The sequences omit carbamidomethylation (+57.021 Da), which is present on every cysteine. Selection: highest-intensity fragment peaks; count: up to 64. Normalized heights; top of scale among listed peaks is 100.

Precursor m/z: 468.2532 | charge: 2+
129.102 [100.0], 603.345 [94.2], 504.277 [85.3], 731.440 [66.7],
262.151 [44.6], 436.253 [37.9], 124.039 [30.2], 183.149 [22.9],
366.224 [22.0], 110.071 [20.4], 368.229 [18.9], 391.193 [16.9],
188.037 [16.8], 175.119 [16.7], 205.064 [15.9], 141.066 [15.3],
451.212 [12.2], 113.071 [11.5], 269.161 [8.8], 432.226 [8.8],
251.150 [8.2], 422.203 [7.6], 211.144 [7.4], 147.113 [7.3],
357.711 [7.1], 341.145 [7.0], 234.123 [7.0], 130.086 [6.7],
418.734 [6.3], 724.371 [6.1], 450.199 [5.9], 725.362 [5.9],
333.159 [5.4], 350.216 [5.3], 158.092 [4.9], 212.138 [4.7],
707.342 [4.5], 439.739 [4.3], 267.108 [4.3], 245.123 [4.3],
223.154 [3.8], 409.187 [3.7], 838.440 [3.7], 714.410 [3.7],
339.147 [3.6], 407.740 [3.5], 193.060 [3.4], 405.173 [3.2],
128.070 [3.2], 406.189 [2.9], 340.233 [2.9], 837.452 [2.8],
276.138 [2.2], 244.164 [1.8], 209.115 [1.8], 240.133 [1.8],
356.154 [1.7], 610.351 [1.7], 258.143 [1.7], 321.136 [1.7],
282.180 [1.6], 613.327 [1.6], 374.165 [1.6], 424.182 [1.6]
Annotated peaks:
- 175.12: y1
- 262.15: y2
- 391.19: y3
- 504.28: y4
- 603.35: y5
- 731.44: y6
- 366.22: y6^2+
- 439.74: y7^2+
- 205.06: b2
- 333.16: b3
- 432.23: b4
- 158.09: y1-17
- 245.12: y2-17
- 374.17: y3-17
- 714.41: y6-17
- 357.71: y6-17^2+
- 407.74: y7-64^2+
- 141.07: b2-64
- 269.16: b3-64
- 368.23: b4-64
- 610.35: b6-64
- 436.25: prec-64^2+
- 276.14: int M[+15.9949]K
Suggested sequence: GM[+15.9949]KVIESR
Reliability: almost certain, 99%
Lower-ranked matches: nothing close
Calculated mass: 934.4906 Da | Error: +1.3 ppm | Explained intensity: 58% | Cleavages seen: 7 of 7 | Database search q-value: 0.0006 | Source protein: Tropomyosin alpha-1 chain (TPM1, P09493) | Protein positions: 126-133 | Order not shown by the fragments: none

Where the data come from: The sample originates from Homo sapiens. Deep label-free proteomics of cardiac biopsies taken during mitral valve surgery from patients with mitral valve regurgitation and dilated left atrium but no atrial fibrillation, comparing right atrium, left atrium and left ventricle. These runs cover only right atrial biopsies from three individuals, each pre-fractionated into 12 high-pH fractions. Sample conditions: material: right atrium biopsy; clinical group: mitral valve regurgitation; fraction: 7. The proteins were cleaved with trypsin. The mass spectrometer used was Q Exactive, with HCD as the fragmentation method.